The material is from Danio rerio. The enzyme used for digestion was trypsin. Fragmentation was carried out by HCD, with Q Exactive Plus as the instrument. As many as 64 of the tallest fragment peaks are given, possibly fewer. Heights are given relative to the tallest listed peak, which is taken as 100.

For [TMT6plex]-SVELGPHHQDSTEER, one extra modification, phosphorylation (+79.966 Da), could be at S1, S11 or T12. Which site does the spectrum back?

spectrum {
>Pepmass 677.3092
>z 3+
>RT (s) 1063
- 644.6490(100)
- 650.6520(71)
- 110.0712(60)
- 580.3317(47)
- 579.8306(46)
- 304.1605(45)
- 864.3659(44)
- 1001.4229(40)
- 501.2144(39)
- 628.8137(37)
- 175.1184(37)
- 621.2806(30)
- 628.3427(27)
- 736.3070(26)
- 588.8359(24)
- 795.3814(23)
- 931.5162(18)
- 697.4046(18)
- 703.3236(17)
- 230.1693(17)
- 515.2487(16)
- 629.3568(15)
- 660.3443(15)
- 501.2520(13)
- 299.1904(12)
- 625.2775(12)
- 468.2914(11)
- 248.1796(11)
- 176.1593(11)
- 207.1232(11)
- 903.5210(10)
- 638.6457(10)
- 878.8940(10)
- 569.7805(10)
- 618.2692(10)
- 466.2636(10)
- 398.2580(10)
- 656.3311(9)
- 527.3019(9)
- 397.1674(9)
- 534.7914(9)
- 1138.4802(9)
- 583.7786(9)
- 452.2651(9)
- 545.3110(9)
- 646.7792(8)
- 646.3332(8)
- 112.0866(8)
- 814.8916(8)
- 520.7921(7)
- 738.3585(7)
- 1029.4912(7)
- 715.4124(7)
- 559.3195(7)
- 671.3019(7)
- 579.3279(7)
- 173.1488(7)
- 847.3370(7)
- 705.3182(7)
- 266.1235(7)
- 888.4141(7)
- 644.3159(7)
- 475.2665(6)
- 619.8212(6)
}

The ions y8++ at 501.2144, y7+ at 864.3659 and y8+ at 1001.4229 fit S1 and not S11. Putting the modification on S1 matches y8++ at 501.2144, y7+ at 864.3659 and y8+ at 1001.4229; putting it on T12 does not. The modification is assigned to S1: [TMT6plex]-S[Phospho]VELGPHHQDSTEER.

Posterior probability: 99%
Ions assigned:
175.1184  y1+
304.1605  y2+
621.2806  y5+
736.3070  y6+
864.3659  y7+
1001.4229  y8+
501.2144  y8++
1138.4802  y9+
618.2692  y10++
646.7792  y11++
703.3236  y12++
397.1674  b1+
625.2775  b3+
738.3585  b4+
795.3814  b5+
1029.4912  b7+
515.2487  b7++
583.7786  b8++
705.3182  b10++
847.3370  y7-NH3+
398.2580  b2-H3PO4+
527.3019  b3-H3PO4+
697.4046  b5-H3PO4+
931.5162  b7-H3PO4+
466.2636  b7-H3PO4++
534.7914  b8-H3PO4++
656.3311  b10-H3PO4++
814.8916  b13-H3PO4++
644.6490  parent-H3PO4+++
671.3019  parent-H2O+++
266.1235  int. HQ
110.0712  H immonium
112.0866  R-NH3 immonium
230.1693  whole tag